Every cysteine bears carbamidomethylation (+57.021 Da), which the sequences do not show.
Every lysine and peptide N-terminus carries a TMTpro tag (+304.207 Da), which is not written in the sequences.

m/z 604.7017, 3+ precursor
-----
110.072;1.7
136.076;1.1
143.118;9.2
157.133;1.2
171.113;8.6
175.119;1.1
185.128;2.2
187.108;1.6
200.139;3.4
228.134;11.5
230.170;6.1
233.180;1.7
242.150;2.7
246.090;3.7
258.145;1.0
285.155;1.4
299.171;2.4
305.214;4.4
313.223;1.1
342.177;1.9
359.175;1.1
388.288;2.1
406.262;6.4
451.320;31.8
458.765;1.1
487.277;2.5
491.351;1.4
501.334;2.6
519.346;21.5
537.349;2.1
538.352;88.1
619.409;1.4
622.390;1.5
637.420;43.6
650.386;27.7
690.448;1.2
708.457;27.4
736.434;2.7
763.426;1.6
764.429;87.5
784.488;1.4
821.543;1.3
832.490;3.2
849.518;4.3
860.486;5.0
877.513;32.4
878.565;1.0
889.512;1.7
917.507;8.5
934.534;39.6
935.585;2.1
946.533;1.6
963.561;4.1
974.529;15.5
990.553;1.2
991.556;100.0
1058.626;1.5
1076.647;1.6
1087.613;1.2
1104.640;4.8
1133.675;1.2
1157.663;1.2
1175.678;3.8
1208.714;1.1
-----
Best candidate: TLMNLGGLAVSK
Probability: 99%
Mods: only the fixed ones
Mass error: -0.2 ppm
Intensity explained: 95%
Cleavages seen: 11 of 11
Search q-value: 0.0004
From protein: Transgelin (TAGLN2, A0A9F2R9M1)
Location: 128-139
Species: Python bivittatus
Neutral mass: 1811.083 Da
Stretches of unproven order: none
Marked peaks:
-----
110.072;1.7 "?"
136.076;1.1 "?"
143.118;9.2 "internal LG-28"
157.133;1.2 "internal LA-28"
171.113;8.6 "internal LG"
175.119;1.1 "?"
185.128;2.2 "internal LA"
187.108;1.6 "internal VS"
200.139;3.4 "internal NL-28"
228.134;11.5 "internal NL"
230.170;6.1 "?"
233.180;1.7 "?"
242.150;2.7 "internal GLA"
246.090;3.7 "internal MN"
258.145;1.0 "internal AVS"
285.155;1.4 "internal NLG"
299.171;2.4 "internal GGLA"
305.214;4.4 "tag ion"
313.223;1.1 "?"
342.177;1.9 "internal NLGG"
359.175;1.1 "internal LMN"
388.288;2.1 "?"
406.262;6.4 "b(1)"
451.320;31.8 "y(1)"
458.765;1.1 "?"
487.277;2.5 "?"
491.351;1.4 "a(2)"
501.334;2.6 "b(2)-18"
519.346;21.5 "b(2)"
537.349;2.1 "?"
538.352;88.1 "y(2)"
619.409;1.4 "y(3)-18"
622.390;1.5 "a(3)"
637.420;43.6 "y(3)"
650.386;27.7 "b(3)"
690.448;1.2 "y(4)-18"
708.457;27.4 "y(4)"
736.434;2.7 "a(4)"
763.426;1.6 "?"
764.429;87.5 "b(4)"
784.488;1.4 "?"
821.543;1.3 "y(5)"
832.490;3.2 "?"
849.518;4.3 "a(5)"
860.486;5.0 "b(5)-17"
877.513;32.4 "b(5)"
878.565;1.0 "y(6)"
889.512;1.7 "?"
917.507;8.5 "b(6)-17"
934.534;39.6 "b(6)"
935.585;2.1 "y(7)"
946.533;1.6 "?"
963.561;4.1 "a(7)"
974.529;15.5 "b(7)-17"
990.553;1.2 "?"
991.556;100.0 "b(7)"
1058.626;1.5 "?"
1076.647;1.6 "a(8)"
1087.613;1.2 "b(8)-17"
1104.640;4.8 "b(8)"
1133.675;1.2 "?"
1157.663;1.2 "b(9)-18"
1175.678;3.8 "b(9)"
1208.714;1.1 "?"
-----

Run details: The biological material was derived from Python bivittatus. Peptides were generated by digestion with trypsin. For these measurements the instrument was Q Exactive HF-X. Fragments with a clear isotope pattern were recalculated as singly charged ions.